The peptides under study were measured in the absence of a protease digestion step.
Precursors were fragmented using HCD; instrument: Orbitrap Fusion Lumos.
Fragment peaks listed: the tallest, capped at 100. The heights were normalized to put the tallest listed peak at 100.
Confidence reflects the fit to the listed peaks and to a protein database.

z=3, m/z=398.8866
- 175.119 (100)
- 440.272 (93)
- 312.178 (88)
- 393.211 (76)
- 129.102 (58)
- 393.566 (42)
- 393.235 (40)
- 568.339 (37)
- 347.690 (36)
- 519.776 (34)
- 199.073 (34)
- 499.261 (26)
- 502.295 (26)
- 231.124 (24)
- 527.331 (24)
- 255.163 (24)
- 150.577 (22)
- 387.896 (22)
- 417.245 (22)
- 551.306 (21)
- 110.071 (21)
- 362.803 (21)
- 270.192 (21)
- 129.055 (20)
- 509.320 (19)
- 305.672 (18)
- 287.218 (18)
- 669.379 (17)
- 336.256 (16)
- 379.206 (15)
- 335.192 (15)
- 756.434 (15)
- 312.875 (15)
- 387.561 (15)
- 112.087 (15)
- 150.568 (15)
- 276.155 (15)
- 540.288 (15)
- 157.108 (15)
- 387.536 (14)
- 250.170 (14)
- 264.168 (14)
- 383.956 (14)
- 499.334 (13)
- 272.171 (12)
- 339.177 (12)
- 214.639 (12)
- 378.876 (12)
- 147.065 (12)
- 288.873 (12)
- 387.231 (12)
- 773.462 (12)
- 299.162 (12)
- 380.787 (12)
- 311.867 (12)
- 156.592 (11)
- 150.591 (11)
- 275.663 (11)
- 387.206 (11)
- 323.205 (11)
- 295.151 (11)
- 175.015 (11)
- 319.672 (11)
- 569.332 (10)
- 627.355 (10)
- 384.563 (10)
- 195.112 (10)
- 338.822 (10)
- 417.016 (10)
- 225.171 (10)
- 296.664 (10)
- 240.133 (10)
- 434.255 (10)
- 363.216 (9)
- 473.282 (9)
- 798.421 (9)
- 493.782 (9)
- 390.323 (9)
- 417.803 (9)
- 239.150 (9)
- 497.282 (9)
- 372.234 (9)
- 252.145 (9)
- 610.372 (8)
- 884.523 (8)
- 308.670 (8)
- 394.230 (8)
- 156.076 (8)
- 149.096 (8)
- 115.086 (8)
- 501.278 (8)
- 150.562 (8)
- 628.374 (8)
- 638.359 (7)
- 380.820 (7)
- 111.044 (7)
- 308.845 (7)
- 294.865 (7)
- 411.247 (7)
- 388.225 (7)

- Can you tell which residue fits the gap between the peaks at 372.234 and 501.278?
  Observed difference: 129.044. Matching residue: glutamate (E). Residue mass: 129.043.

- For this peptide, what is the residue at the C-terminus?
  Arginine, symbol R.

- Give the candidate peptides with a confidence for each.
  RSKEHERPR
Match confidence: firm

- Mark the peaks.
  - Imm-H, 110.071
- Imm-R-NH3, 112.087
- y1-H2O, 157.108
- y1, 175.119
- y3++, 214.639
- y2, 272.171
- b5++, 319.672
- y5-NH3++, 339.177
- y5++, 347.690
- b3, 372.234
- p-NH3+++, 393.211
- y3-NH3, 411.247
- a4, 473.282
- b4, 501.278
- y8++, 519.776
- y4-NH3, 540.288
Another precursor seems to contribute: RLKETQKHR, 3+, precursor 399.24. Ions: b2 270.192, y2 312.178, y3 440.272, b4 527.331, b5 628.374, y5 669.379, b6 756.434, y6 798.421